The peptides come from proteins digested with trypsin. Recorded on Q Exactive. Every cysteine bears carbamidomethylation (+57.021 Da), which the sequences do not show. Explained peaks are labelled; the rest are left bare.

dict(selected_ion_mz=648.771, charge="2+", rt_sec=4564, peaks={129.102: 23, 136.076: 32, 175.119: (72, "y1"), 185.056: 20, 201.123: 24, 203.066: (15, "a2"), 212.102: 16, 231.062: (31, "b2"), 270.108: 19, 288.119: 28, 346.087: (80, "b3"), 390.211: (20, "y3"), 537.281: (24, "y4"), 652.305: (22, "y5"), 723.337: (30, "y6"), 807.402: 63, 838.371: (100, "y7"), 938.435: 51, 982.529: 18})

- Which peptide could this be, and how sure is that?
  DDDLDADFSQR - 0.99

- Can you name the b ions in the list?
  b2 and b3.